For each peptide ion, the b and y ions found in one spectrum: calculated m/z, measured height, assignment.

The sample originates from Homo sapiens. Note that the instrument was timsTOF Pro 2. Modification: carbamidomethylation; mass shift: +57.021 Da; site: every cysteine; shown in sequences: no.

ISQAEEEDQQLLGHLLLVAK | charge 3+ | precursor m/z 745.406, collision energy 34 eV
1. 317.218, 17 [y3]
2. 329.182, 47 [b3]
3. 397.268, 44 [y7²⁺]
4. 400.219, 31 [b4]
5. 430.302, 28 [y4]
6. 482.321, 62 [y9²⁺]
7. 529.262, 62 [b5]
8. 538.863, 42 [y10²⁺]
9. 543.386, 24 [y5]
10. 602.892, 39 [y11²⁺]
11. 656.471, 26 [y6]
12. 658.304, 31 [b6]
13. 666.922, 26 [y12²⁺]
14. 724.435, 38 [y13²⁺]
15. 787.347, 27 [b7]
16. 788.956, 37 [y14²⁺]
17. 793.529, 30 [y7]
18. 846.415, 28 [b15²⁺]
19. 850.551, 75 [y8]
20. 853.478, 69 [y15²⁺]
21. 902.374, 45 [b8]
22. 902.957, 21 [b16²⁺]
23. 917.999, 59 [y16²⁺]
24. 953.518, 100 [y17²⁺]
25. 963.635, 6 [y9]
26. 1009.034, 35 [b18²⁺]
27. 1017.547, 49 [y18²⁺]
28. 1030.432, 24 [b9]
29. 1044.552, 6 [b19²⁺]
30. 1061.063, 39 [y19²⁺]
31. 1076.719, 41 [y10]
32. 1158.491, 12 [b10]
33. 1204.778, 31 [y11]
34. 1332.836, 17 [y12]
35. 1384.659, 13 [b12]
36. 1441.681, 6 [b13]

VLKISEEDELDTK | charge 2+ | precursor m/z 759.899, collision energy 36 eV
1. 248.160, 59 [y2]
2. 341.255, 70 [b3]
3. 454.339, 70 [b4]
4. 476.271, 74 [y4]
5. 605.314, 67 [y5]
6. 670.413, 76 [b6]
7. 720.341, 39 [y6]
8. 799.456, 24 [b7]
9. 914.483, 11 [b8]
10. 978.426, 68 [y8]
11. 1043.526, 23 [b9]
12. 1065.458, 80 [y9]
13. 1156.610, 11 [b10]
14. 1178.542, 100 [y10]
15. 1271.637, 41 [b11]
16. 1306.637, 63 [y11]

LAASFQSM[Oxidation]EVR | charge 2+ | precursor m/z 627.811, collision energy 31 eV
1. 256.166, 60 [b3]
2. 274.187, 61 [y2]
3. 343.198, 23 [b4]
4. 403.230, 22 [y3]
5. 490.266, 75 [b5]
6. 550.265, 46 [y4]
7. 618.325, 43 [b6]
8. 637.297, 45 [y5]
9. 765.356, 69 [y6]
10. 852.392, 41 [b8]
11. 912.424, 46 [y7]
12. 981.435, 21 [b9]
13. 999.456, 100 [y8]
14. 1070.494, 76 [y9]
15. 1080.503, 18 [b10]
16. 1141.531, 38 [y10]

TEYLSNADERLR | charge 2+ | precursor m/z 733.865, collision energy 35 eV
1. 231.098, 85 [b2]
2. 394.161, 100 [b3]
3. 507.245, 19 [b4]
4. 573.347, 87 [y4]
5. 594.277, 80 [b5]
6. 759.411, 96 [y6]
7. 779.357, 22 [b7]
8. 894.384, 85 [b8]
9. 960.486, 96 [y8]
10. 1073.570, 28 [y9]

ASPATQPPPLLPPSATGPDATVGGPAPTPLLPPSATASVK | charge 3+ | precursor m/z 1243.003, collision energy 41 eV
1. 429.240, 41 [y9²⁺]
2. 556.273, 58 [b6]
3. 653.325, 33 [b7]
4. 689.901, 55 [y14²⁺]
5. 760.420, 30 [y8]
6. 773.946, 35 [y16²⁺]
7. 802.456, 23 [y17²⁺]
8. 830.967, 39 [y18²⁺]
9. 857.473, 42 [y9]
10. 880.501, 43 [y19²⁺]
11. 960.515, 7 [b10]
12. 966.544, 40 [y21²⁺]
13. 970.557, 16 [y10]
14. 1072.583, 17 [y23²⁺]
15. 1073.599, 87 [b11]
16. 1151.618, 39 [y25²⁺]
17. 1180.694, 8 [y12]
18. 1327.705, 100 [y29²⁺]
19. 1378.794, 27 [y14]
20. 1384.247, 35 [y30²⁺]
21. 1425.774, 35 [b15]
22. 1526.821, 15 [b16]
23. 1586.369, 33 [y34²⁺]
24. 1603.905, 24 [y17]
25. 1660.927, 14 [y18]

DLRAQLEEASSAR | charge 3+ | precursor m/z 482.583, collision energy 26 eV
1. 292.661, 30 [b5²⁺]
2. 333.188, 20 [y3]
3. 349.203, 7 [b6²⁺]
4. 385.219, 18 [b3]
5. 420.220, 46 [y4]
6. 431.717, 16 [y8²⁺]
7. 456.257, 13 [b4]
8. 478.246, 27 [b8²⁺]
9. 491.257, 100 [y5]
10. 557.280, 16 [b10²⁺]
11. 584.315, 43 [b5]
12. 609.315, 14 [y11²⁺]
13. 620.300, 57 [y6]
14. 665.857, 18 [y12²⁺]
15. 697.399, 23 [b6]
16. 749.342, 31 [y7]
17. 826.442, 32 [b7]
18. 862.427, 13 [y8]
19. 955.484, 33 [b8]
20. 1026.521, 6 [b9]

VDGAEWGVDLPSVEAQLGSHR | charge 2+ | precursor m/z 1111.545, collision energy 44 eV
1. 456.231, 100 [y4]
2. 658.283, 98 [b6]
3. 697.374, 47 [y6]
4. 715.305, 79 [b7]
5. 768.411, 48 [y7]
6. 814.373, 32 [b8]
7. 897.454, 42 [y8]
8. 929.400, 33 [b9]
9. 996.522, 15 [y9]
10. 1042.484, 38 [b10]
11. 1083.554, 35 [y10]
12. 1180.607, 42 [y11]
13. 1408.718, 61 [y13]